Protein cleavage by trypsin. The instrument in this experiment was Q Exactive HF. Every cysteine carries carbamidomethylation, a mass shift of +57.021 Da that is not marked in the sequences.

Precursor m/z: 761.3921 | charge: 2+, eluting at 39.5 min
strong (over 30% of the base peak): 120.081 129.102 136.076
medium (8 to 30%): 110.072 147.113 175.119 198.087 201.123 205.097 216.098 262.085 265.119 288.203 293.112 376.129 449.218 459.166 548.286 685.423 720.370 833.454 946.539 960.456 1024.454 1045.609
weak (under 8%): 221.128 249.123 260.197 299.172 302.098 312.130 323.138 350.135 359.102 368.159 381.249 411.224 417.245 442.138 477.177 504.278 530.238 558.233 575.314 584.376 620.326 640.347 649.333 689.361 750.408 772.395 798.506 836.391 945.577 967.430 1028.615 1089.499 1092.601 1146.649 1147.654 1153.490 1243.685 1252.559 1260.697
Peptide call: M[Oxidation]NNTVLLATVCAAK (99%)
PTMs: oxidation on M1 | Elemental formula: C63H112N18O21S2 | Mass error: +0.4 ppm | Explained intensity: 41% | Cleavages seen: 10 of 13 | Order not fixed by the main ion series: M1-N2, C11-A13
Ions assigned:
129.102	y1-H2O
147.113	y1
198.087	b2-CH4SO
201.123	y2-NH3
262.085	b2
312.130	b3-CH4SO
359.102	b3-NH3
376.129	b3
449.218	y4
459.166	b4-H2O
477.177	b4
548.286	y5
558.233	b5-H2O
649.333	y6
720.370	y7
833.454	y8
946.539	y9
1045.609	y10
1146.649	y11
1147.654	y11 iso1
1260.697	y12
Likely interfering peptide: GFYEGMM[Oxidation]NASELR [z=2] - y1 175.119, b2 205.097, y2 288.203, b3 368.159, y3 417.245, y4 504.278, y5 575.314, y6 689.361, y7 836.391, y8 967.430, y9 1024.454, y10 1153.490